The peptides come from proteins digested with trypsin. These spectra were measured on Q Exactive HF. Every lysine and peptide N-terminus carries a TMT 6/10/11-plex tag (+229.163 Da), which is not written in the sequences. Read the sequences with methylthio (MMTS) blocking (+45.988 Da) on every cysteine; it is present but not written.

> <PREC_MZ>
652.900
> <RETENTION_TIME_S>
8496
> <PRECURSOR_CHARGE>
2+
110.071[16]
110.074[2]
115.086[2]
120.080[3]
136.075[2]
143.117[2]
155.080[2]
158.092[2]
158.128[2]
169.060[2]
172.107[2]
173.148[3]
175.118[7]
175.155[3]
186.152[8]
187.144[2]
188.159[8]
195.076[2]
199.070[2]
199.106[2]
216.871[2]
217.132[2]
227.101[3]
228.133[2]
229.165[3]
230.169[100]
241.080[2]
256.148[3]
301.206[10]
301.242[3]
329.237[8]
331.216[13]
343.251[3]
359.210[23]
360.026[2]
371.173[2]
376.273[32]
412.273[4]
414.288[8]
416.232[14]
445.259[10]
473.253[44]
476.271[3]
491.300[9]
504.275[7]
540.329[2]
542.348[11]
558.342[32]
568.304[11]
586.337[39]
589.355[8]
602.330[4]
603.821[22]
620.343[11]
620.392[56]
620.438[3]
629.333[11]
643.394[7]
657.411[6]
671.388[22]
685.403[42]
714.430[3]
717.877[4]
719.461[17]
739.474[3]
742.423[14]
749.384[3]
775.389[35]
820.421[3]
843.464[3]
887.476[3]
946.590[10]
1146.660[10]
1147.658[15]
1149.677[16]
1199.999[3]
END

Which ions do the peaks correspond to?
y1 at 376.273 | y3 at 620.392 | y4 at 719.461 | y7 at 946.590 | b1 at 359.210 | b2 at 416.232 | b3 at 473.253 | b4 at 586.337 | b5 at 685.403 | a1 at 331.216 | a3 at 445.259 | a4 at 558.342 | a5 at 657.411 | internal GGI at 228.133 | Imm-F at 120.080 | whole tag at 230.169

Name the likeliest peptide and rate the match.
EGGIVPFK [almost certain, 99%]
Looks chimeric with: ALQEAHQQALDDLQAEEDK [z=4] - b2 at 414.288 | y2 at 491.300 | b3 at 542.348 | y3 at 620.343 | b4 at 671.388 | b5 at 742.423 | y4 at 749.384 | y5 at 820.421